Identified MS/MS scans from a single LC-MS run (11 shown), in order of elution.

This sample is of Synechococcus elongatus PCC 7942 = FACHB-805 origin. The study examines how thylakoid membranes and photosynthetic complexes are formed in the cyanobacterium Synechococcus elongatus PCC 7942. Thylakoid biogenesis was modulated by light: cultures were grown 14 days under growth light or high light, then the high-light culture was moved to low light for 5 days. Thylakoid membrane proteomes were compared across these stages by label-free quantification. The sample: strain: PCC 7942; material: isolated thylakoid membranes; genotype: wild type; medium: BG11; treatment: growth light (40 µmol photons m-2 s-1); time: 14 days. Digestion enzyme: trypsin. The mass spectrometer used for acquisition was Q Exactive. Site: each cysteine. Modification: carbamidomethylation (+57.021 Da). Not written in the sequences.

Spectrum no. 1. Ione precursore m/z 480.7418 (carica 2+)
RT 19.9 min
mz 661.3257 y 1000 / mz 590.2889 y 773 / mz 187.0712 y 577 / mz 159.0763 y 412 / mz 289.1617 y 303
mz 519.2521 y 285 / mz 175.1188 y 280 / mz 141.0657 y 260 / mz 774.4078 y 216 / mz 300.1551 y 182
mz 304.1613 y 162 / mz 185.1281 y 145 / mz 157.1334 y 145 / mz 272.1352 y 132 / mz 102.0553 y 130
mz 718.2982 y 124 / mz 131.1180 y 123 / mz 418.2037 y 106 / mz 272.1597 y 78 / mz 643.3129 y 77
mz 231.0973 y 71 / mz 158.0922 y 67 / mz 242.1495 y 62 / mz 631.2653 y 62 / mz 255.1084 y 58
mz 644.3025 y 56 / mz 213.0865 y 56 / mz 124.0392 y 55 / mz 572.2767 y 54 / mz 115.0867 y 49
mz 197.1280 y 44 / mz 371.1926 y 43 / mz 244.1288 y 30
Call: GEIAATENR
Confidence in the match: confident
What each peak is:
  102.0553 imm(E)
  157.1334 internal IA-CO
  158.0922 y1-NH3
  159.0763 a2
  175.1188 y1
  185.1281 internal IA
  187.0712 b2
  213.0865 internal TE-H2O
  231.0973 internal TE
  244.1288 internal AAT
  272.1352 y2-NH3
  272.1597 a3
  289.1617 y2
  300.1551 b3
  371.1926 b4
  418.2037 y3
  519.2521 y4
  572.2767 y5-H2O
  590.2889 y5
  643.3129 y6-H2O
  644.3025 y6-NH3
  661.3257 y6
  774.4078 y7

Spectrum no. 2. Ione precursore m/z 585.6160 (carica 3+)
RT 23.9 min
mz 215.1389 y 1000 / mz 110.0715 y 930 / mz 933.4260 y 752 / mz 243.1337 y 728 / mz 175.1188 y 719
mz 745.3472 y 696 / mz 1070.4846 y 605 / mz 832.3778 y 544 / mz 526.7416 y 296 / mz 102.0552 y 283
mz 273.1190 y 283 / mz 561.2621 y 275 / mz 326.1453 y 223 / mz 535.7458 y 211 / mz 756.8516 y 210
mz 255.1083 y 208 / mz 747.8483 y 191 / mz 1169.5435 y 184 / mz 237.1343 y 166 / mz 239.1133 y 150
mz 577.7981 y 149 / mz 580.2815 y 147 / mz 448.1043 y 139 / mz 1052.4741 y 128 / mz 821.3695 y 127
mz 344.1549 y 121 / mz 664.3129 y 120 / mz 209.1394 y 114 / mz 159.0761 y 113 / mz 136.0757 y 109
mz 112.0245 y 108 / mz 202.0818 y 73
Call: IEANSAVHTSPSPSSDR
Confidence in the match: confident
What each peak is:
  102.0552 imm(E)
  110.0715 imm(H)
  159.0761 internal SA
  175.1188 y1
  202.0818 internal NS
  209.1394 internal VH-CO
  215.1389 a2
  237.1343 internal VH
  239.1133 internal HT
  243.1337 b2
  273.1190 y2-NH3
  326.1453 internal HTS
  344.1549 internal ANSA
  526.7416 y10-H2O++
  535.7458 y10++
  561.2621 y5
  664.3129 y13++
  745.3472 y7
  747.8483 y15-H2O++
  756.8516 y15++
  821.3695 y16++
  832.3778 y8
  933.4260 y9
  1052.4741 y10-H2O
  1070.4846 y10
  1169.5435 y11

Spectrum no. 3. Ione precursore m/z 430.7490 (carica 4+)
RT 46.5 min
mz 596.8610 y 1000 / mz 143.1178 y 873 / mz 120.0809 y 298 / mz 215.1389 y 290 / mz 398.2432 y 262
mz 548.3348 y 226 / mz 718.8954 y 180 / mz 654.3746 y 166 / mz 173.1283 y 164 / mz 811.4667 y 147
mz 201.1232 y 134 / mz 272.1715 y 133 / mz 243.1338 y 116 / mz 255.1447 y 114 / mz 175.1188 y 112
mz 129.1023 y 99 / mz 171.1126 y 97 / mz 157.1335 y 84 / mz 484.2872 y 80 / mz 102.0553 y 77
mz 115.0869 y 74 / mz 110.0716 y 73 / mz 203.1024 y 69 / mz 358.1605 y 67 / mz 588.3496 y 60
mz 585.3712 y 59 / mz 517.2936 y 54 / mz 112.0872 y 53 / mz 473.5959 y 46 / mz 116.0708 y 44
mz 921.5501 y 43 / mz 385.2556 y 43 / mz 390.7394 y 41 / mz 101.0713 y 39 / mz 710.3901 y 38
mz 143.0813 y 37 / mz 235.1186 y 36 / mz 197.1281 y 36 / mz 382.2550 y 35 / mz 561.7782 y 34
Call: GILEDPKRPESLIPR
Confidence in the match: confident
What each peak is:
  102.0553 imm(E)
  112.0872 imm(R-NH3)
  143.1178 a2
  171.1126 b2
  173.1283 internal SL-CO
  175.1188 y1
  201.1232 internal SL
  215.1389 internal LE-CO
  243.1338 internal LE
  255.1447 y2-NH3
  272.1715 y2
  358.1605 internal LED
  382.2550 internal PKR
  385.2556 y3
  398.2432 y10+++
  484.2872 y8++
  517.2936 y13+++
  548.3348 y9++
  585.3712 y5
  588.3496 y10-NH3++
  596.8610 y10++
  654.3746 y11++
  718.8954 y12++
  811.4667 y7

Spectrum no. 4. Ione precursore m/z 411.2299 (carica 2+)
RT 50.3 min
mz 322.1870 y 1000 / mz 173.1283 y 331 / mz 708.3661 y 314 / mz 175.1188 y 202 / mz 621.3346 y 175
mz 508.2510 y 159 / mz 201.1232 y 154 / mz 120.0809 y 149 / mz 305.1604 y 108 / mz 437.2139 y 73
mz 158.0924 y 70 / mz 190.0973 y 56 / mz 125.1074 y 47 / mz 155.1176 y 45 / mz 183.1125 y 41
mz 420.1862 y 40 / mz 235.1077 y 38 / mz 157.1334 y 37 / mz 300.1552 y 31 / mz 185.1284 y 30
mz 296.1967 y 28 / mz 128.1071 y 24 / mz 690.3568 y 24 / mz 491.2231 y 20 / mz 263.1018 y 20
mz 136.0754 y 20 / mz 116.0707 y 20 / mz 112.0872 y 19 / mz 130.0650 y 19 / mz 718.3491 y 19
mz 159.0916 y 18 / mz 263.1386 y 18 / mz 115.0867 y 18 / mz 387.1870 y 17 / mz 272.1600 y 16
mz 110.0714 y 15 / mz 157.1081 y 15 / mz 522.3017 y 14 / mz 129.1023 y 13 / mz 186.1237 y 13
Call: LSLADFR
Confidence in the match: confident
What each peak is:
  112.0872 imm(R-NH3)
  120.0809 imm(F)
  157.1081 y1-H2O
  157.1334 internal LA-CO
  158.0924 y1-NH3
  173.1283 a2
  175.1188 y1
  183.1125 b2-H2O
  185.1284 internal LA
  201.1232 b2
  235.1077 internal DF-CO
  263.1018 internal DF
  272.1600 internal SLA
  296.1967 b3-H2O
  300.1552 internal LAD
  305.1604 y2-NH3
  322.1870 y2
  387.1870 internal SLAD
  420.1862 y3-NH3
  437.2139 y3
  491.2231 y4-NH3
  508.2510 y4
  621.3346 y5
  690.3568 y6-H2O
  708.3661 y6

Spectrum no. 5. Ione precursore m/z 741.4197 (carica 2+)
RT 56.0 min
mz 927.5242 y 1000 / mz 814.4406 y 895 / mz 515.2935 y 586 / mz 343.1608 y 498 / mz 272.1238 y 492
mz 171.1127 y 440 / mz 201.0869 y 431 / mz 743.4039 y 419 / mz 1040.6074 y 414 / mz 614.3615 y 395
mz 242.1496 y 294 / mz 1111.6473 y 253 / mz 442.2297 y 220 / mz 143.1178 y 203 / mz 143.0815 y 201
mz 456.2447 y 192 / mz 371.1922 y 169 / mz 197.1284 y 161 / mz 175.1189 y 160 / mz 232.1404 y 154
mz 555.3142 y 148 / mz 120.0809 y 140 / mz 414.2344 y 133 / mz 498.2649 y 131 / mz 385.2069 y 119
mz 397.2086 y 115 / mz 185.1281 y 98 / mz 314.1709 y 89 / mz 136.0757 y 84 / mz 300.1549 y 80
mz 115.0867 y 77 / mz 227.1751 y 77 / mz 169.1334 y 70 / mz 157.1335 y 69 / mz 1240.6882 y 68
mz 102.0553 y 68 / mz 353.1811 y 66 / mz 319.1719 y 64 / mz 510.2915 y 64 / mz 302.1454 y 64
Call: VAAEAILAEVPVSGR
Confidence in the match: confident
What each peak is:
  102.0553 imm(E)
  115.0867 internal AA-CO
  143.0815 internal AA
  143.1178 a2
  157.1335 internal AI-CO
  169.1334 internal VP-CO
  171.1127 b2
  175.1189 y1
  185.1281 internal AI
  197.1284 internal VP
  201.0869 internal AE
  227.1751 internal IL
  232.1404 y2
  242.1496 b3
  272.1238 internal AAE
  300.1549 internal AEV
  302.1454 y3-NH3
  314.1709 internal EAI
  319.1719 y3
  343.1608 internal AAEA
  353.1811 b4-H2O
  371.1922 b4
  385.2069 internal AEAI
  397.2086 internal AEVP
  414.2344 a5
  442.2297 b5
  498.2649 y5-NH3
  515.2935 y5
  555.3142 b6
  614.3615 y6
  743.4039 y7
  814.4406 y8
  927.5242 y9
  1040.6074 y10
  1111.6473 y11
  1240.6882 y12

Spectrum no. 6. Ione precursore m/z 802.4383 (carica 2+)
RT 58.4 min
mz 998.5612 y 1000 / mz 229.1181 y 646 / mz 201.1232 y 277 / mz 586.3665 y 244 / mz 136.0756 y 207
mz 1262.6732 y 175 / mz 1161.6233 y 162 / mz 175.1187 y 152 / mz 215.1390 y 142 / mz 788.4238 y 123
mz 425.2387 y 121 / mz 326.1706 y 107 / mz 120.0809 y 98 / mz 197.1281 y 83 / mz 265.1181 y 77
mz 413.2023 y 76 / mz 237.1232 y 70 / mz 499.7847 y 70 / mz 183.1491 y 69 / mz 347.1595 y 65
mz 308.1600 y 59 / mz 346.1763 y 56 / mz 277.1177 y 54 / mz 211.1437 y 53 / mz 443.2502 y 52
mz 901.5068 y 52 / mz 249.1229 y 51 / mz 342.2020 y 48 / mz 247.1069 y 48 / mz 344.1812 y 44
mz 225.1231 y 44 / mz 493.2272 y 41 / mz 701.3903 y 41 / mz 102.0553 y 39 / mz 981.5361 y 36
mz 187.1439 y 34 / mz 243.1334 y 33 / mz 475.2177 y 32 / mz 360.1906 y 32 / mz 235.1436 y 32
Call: VEITYPLSDIQAVR
Confidence in the match: confident
What each peak is:
  102.0553 imm(E)
  136.0756 imm(Y)
  175.1187 y1
  183.1491 internal PL-CO
  187.1439 internal IT-CO
  197.1281 internal IT-H2O
  201.1232 a2
  211.1437 internal PL
  215.1390 internal IT
  225.1231 internal EI-H2O
  229.1181 b2
  237.1232 internal TY-CO
  243.1334 internal EI
  247.1069 internal TY-H2O
  265.1181 internal TY
  326.1706 internal EIT-H2O
  342.2020 b3
  344.1812 internal EIT
  413.2023 internal PLSD
  425.2387 b4-H2O
  443.2502 b4
  499.7847 y9++
  586.3665 y5
  701.3903 y6
  788.4238 y7
  901.5068 y8
  981.5361 y9-NH3
  998.5612 y9
  1161.6233 y10
  1262.6732 y11

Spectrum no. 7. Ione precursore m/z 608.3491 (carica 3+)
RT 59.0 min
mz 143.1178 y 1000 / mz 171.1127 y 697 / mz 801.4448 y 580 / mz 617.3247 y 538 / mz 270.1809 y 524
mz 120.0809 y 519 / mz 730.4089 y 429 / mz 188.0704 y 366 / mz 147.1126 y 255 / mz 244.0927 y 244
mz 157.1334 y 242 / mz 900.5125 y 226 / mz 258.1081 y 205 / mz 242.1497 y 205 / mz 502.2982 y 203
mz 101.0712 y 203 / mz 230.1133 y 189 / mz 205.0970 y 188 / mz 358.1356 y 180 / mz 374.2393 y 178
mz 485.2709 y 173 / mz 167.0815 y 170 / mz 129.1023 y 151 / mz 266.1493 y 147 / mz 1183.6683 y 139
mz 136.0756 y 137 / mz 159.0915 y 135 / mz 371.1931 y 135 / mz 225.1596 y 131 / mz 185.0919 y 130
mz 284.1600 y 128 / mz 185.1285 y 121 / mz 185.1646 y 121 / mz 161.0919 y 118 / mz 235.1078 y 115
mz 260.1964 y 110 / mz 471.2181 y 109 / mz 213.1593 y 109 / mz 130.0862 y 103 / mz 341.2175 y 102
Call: GIVLQEPSVVAIDQNLK
Confidence in the match: confident
What each peak is:
  101.0712 imm(Q)
  129.1023 y1-H2O
  130.0862 y1-NH3
  143.1178 a2
  147.1126 y1
  157.1334 internal AI-CO
  167.0815 internal PS-H2O
  171.1127 b2
  185.0919 internal PS
  185.1285 internal AI
  185.1646 internal IV-CO
  213.1593 internal IV
  230.1133 internal QE-CO
  242.1497 internal LQ
  244.0927 internal DQ
  258.1081 internal QE
  260.1964 y2
  266.1493 internal PSV-H2O
  270.1809 b3
  284.1600 internal PSV
  341.2175 internal VLQ
  358.1356 internal DQN
  371.1931 internal LQE
  374.2393 y3
  471.2181 internal IDQN
  485.2709 y4-NH3
  502.2982 y4
  617.3247 y5
  730.4089 y6
  801.4448 y7
  900.5125 y8
  1183.6683 y11

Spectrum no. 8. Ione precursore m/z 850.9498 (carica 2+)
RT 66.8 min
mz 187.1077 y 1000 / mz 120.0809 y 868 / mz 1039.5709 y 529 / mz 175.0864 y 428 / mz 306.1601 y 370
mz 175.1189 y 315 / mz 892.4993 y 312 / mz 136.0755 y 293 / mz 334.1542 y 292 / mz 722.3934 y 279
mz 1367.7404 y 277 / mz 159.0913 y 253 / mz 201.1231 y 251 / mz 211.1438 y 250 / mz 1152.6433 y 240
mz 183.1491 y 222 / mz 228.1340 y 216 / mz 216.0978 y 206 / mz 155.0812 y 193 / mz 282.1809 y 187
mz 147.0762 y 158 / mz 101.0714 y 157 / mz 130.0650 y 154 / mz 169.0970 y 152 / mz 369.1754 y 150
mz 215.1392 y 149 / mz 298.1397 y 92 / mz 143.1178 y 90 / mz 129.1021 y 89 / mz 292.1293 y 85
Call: FWSQIFGIAFSNKR
Confidence in the match: probable
What each peak is:
  101.0714 imm(Q)
  120.0809 imm(F)
  159.0913 imm(W)
  175.1189 y1
  216.0978 internal SQ
  306.1601 a2
  334.1542 b2
  722.3934 y6
  892.4993 y8
  1039.5709 y9
  1152.6433 y10
  1367.7404 y12

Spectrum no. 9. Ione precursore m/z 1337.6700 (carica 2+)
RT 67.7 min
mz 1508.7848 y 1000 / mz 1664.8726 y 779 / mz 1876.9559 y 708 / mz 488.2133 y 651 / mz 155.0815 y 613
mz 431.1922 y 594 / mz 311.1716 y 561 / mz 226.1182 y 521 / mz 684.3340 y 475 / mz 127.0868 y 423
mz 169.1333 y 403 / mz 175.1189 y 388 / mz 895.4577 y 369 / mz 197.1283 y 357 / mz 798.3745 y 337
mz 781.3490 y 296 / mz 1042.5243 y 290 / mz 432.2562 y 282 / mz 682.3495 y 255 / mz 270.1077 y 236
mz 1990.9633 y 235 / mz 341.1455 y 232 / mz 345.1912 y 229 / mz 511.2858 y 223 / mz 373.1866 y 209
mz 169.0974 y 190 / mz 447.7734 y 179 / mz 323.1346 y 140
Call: GPAFDPVNPDGVGLPAQFGGVSYGTVR
Confidence in the match: confident
What each peak is:
  127.0868 a2
  155.0815 b2
  169.0974 internal PA
  169.1333 internal PV-CO
  175.1189 y1
  197.1283 internal PV
  226.1182 b3
  270.1077 internal PDG
  311.1716 internal PVN
  345.1912 a4
  373.1866 b4
  431.1922 internal PAFD
  432.2562 y4
  488.2133 b5
  682.3495 y6
  684.3340 b7
  781.3490 b8-NH3
  798.3745 b8
  895.4577 y9
  1042.5243 y10
  1508.7848 y15
  1664.8726 y17
  1876.9559 y19

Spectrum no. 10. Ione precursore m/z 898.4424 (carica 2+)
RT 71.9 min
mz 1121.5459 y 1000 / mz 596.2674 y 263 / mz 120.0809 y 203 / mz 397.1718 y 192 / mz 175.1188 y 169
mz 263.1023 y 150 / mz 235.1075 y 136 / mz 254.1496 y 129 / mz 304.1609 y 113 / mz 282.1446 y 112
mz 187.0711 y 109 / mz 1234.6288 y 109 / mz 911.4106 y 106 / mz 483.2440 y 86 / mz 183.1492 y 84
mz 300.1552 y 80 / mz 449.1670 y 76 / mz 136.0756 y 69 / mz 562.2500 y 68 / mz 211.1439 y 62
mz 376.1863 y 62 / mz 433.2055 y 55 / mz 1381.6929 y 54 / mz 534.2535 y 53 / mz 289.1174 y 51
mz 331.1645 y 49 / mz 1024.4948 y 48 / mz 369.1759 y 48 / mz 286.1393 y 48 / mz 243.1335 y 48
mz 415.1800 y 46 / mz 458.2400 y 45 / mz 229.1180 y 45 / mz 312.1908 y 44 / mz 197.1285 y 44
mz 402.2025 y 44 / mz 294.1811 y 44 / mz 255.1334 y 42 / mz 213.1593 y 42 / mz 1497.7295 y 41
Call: EGIDFLPLTVDYEER
Confidence in the match: confident
What each peak is:
  120.0809 imm(F)
  136.0756 imm(Y)
  175.1188 y1
  183.1492 internal LP-CO
  187.0711 b2
  211.1439 internal LP
  229.1180 internal ID
  235.1075 internal DF-CO
  263.1023 internal DF
  282.1446 b3-H2O
  286.1393 internal GID
  294.1811 internal PLT-H2O
  300.1552 b3
  304.1609 y2
  312.1908 internal PLT
  376.1863 internal IDF
  397.1718 b4-H2O
  415.1800 b4
  433.2055 y3
  534.2535 a5
  562.2500 b5
  596.2674 y4
  911.4106 y7
  1024.4948 y8
  1121.5459 y9
  1234.6288 y10
  1381.6929 y11

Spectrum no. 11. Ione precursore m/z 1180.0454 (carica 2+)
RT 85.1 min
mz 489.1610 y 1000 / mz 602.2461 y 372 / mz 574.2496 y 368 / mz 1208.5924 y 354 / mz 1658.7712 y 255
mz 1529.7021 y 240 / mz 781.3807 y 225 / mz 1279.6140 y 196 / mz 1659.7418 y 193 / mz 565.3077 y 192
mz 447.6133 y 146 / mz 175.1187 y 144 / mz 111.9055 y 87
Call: (-17.03)-QFDDLVESYAGQELSEYNLR
Confidence in the match: probable
What each peak is:
  175.1187 y1
  489.1610 b4
  565.3077 y4
  574.2496 a5
  602.2461 b5
  781.3807 y6
  1208.5924 y10
  1279.6140 y11
  1529.7021 y13
  1658.7712 y14